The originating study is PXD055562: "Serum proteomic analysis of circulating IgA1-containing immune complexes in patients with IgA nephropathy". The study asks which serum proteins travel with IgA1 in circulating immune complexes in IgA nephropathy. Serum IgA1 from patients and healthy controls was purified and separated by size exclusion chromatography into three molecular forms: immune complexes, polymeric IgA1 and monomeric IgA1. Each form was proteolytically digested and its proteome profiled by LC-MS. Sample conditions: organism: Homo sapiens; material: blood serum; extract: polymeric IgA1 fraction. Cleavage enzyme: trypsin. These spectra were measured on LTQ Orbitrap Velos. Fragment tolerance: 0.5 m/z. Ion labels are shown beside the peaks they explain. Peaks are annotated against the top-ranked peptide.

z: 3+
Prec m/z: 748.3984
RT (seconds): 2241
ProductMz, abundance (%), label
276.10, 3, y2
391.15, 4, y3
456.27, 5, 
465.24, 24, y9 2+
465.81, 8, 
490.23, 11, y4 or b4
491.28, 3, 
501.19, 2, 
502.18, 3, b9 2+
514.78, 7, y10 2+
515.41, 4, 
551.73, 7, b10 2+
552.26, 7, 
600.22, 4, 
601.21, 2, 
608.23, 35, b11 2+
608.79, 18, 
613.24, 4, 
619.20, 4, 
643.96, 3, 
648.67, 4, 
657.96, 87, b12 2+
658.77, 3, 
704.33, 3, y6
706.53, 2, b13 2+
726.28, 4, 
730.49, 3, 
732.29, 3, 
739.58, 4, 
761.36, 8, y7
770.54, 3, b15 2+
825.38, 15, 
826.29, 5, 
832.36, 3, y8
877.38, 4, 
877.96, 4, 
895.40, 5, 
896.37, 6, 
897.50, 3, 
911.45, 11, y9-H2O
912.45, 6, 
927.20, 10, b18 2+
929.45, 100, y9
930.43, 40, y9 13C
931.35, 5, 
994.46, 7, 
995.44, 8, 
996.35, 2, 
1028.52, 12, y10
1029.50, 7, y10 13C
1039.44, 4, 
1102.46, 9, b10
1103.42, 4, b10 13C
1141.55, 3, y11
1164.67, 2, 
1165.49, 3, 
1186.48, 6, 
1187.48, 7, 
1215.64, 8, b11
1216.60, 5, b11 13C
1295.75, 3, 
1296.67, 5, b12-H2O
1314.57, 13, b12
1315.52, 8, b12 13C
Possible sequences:
1. DVFKPGTEEVIVPAGTLVDEK	99%
Mods: none | Chemical formula: C101H163N23O34 | Error: +0.0 ppm | Explained intensity: 70% | Backbone bonds with an ion: 9 of 20 | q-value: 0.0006 | Order not fixed by the main ion series: D1-E9, T16-V18, E20-K21